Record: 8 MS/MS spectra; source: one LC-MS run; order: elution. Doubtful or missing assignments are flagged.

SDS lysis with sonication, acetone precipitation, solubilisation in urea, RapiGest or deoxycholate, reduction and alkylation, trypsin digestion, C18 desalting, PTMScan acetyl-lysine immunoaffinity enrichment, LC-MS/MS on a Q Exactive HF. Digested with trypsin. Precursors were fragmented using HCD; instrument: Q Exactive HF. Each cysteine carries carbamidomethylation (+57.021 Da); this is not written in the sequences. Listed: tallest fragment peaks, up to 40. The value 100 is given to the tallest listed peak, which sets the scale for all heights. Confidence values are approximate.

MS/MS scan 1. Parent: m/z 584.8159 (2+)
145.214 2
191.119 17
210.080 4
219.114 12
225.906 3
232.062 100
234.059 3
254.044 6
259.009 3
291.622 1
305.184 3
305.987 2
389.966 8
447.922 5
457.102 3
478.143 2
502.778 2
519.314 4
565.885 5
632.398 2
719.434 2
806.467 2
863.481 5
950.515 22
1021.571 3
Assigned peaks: 305.184: y_3; 519.314: y_5; 632.398: y_6; 719.434: y_7; 806.467: y_8; 863.481: y_9; 950.515: y_10; 1021.571: y_11; 219.114: b_2; 191.119: a_2
Proposed peptide: FASGSSITLSAK
Conf.: 99%
Formula: C51H85N13O18 | Monoisotopic mass: 1167.6136 Da | Precursor error: +3.2 ppm | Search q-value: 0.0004

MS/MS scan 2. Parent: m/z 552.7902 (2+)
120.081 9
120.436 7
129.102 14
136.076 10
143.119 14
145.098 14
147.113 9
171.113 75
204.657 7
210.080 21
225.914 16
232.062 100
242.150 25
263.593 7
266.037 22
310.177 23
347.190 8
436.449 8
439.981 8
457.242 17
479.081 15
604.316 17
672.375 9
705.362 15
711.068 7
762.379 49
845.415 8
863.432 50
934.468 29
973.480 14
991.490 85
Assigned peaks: 147.113: y_1; 310.177: y_2; 457.242: y_3; 604.316: y_4; 705.362: y_5; 762.379: y_6; 863.432: y_7; 934.468: y_8; 991.490: y_9; 171.113: b_2; 242.150: b_3; 129.102: y_1-H2O; 845.415: y_7-H2O; 973.480: y_9-H2O; 143.119: a_2; 120.081: imm. F; 136.076: imm. Y
Proposed peptide: LGATGTFFYK
Conf.: 99%
Formula: C54H77N11O14 | Monoisotopic mass: 1103.5651 Da | Precursor error: +0.6 ppm | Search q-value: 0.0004

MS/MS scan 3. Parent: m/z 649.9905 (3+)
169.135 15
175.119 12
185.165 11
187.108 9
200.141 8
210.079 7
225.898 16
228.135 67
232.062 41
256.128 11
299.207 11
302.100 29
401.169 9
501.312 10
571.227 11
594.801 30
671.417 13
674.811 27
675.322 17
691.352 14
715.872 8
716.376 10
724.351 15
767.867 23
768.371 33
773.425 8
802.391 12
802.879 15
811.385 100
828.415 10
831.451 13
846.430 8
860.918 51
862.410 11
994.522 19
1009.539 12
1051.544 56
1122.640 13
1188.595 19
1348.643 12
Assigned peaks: 175.119: y_1; 501.312: y_4; 671.417: y_6; 831.451: y_7; 994.522: y_8; 1051.544: y_9; 1188.595: y_10; 594.801: y_10^2; 1348.643: y_11; 674.811: y_11^2; 724.351: y_12^2; 767.867: y_13^2; 811.385: y_14^2; 860.918: y_15^2; 228.135: b_3; 802.879: y_14-NH3^2; 200.141: a_3; 187.108: internal-VS; 768.371: y_13^2 isotope
Proposed peptide: GGIVSSVCHGYCGLLNVR
Conf.: 99%
Formula: C82H134N26O25S2 | Monoisotopic mass: 1946.9455 Da | Precursor error: +2.1 ppm | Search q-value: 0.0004

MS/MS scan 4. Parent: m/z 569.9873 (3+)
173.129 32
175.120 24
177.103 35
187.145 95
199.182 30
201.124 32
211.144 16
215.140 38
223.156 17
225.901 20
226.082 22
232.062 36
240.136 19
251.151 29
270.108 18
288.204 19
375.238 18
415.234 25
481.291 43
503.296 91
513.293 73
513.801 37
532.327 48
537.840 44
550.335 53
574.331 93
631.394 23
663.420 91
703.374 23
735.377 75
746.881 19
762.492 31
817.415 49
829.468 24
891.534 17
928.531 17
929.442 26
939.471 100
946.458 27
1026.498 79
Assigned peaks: 175.120: y_1; 375.238: y_3; 503.296: y_5; 574.331: y_6; 703.374: y_7; 817.415: y_8; 946.458: y_9; 251.151: b_2; 550.335: b_5; 663.420: b_6; 762.492: b_7; 891.534: b_8; 929.442: y_9-NH3; 532.327: b_5-H2O; 223.156: a_2
Proposed peptide: HIISVLVENEAGALSR
Conf.: 99%
Formula: C74H126N22O24 | Monoisotopic mass: 1706.9315 Da | Precursor error: +5.0 ppm | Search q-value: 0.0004

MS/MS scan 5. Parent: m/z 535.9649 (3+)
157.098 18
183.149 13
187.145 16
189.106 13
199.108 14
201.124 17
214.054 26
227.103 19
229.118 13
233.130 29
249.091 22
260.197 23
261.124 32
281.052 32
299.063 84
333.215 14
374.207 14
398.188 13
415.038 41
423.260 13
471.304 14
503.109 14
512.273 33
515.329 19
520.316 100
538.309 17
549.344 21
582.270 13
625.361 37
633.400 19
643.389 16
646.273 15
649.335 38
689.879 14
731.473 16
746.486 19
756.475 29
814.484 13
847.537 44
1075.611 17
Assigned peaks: 260.197: y_2; 423.260: y_3; 520.316: y_4; 633.400: y_5; 746.486: y_6; 847.537: y_7; 549.344: y_9^2; 249.091: b_2; 646.273: b_5; 582.270: b_5-CH4SO; 374.207: internal-LPY; 398.188: internal-LM[+15.9949]H
Proposed peptide: TM[+15.9949]LM[+15.9949]HLTLLPYIK
Conf.: 99%
Formula: C74H124N16O19S2 | Monoisotopic mass: 1604.8670 Da | Precursor error: +3.6 ppm | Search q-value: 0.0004

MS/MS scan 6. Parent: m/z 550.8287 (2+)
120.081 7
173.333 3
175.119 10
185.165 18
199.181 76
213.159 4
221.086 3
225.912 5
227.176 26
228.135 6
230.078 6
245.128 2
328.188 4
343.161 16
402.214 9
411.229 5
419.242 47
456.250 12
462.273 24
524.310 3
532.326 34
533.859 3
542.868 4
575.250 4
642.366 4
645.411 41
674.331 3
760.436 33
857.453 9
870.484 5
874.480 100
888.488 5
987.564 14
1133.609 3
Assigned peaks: 175.119: y_1; 419.242: y_3; 532.326: y_4; 645.411: y_5; 760.436: y_6; 874.480: y_7; 987.564: y_8; 227.176: b_2; 456.250: b_4; 402.214: y_3-NH3; 857.453: y_7-NH3; 199.181: a_2; 228.135: internal-LN; 230.078: internal-ND; 245.128: internal-PF; 343.161: internal-LND; 120.081: imm. F
Proposed peptide: LLNDLLPFR
Conf.: 99%
Formula: C52H85N13O13 | Monoisotopic mass: 1099.6390 Da | Precursor error: +3.5 ppm | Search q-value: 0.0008

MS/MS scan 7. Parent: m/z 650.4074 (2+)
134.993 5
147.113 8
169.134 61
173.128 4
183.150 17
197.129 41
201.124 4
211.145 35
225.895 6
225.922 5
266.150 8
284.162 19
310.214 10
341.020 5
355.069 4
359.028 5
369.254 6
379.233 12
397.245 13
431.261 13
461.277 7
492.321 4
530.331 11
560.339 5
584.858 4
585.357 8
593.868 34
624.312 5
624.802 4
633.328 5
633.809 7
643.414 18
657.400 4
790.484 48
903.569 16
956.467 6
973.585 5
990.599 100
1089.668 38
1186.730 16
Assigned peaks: 147.113: y_1; 431.261: y_4; 530.331: y_5; 643.414: y_6; 790.484: y_7; 903.569: y_8; 990.599: y_9; 1089.668: y_10; 1186.730: y_11; 593.868: y_11^2; 211.145: b_2; 310.214: b_3; 397.245: b_4; 657.400: b_6; 584.858: y_11-H2O^2; 585.357: y_11-NH3^2; 379.233: b_4-H2O; 492.321: b_5-H2O; 183.150: a_2; 169.134: internal-PV-CO; 173.128: internal-SI-CO; 197.129: internal-PV; 201.124: internal-SI; 266.150: internal-PVS-H2O; 284.162: internal-PVS; 461.277: internal-SIFL
Proposed peptide: IPVSIFLVNGIK
Conf.: 99%
Formula: C63H106N14O15 | Monoisotopic mass: 1298.7962 Da | Precursor error: +3.1 ppm | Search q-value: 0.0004

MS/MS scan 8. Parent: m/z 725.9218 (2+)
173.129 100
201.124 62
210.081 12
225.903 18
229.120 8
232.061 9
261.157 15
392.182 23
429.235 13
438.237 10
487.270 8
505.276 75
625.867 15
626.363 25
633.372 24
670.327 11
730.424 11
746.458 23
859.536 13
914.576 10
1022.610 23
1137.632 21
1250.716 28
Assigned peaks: 261.157: y_2; 505.276: y_4; 633.372: y_5; 746.458: y_6; 859.536: y_7; 1022.610: y_8; 1137.632: y_9; 1250.716: y_10; 625.867: y_10^2; 201.124: b_2; 429.235: b_4; 487.270: y_4-H2O; 173.129: a_2; 229.120: internal-LD; 392.182: internal-LDY
Proposed peptide: TVLDYLIKPFNK
Conf.: 50%
Could also be: TVLDYLLKPFNK 50%
Mass alone cannot separate the I and L versions.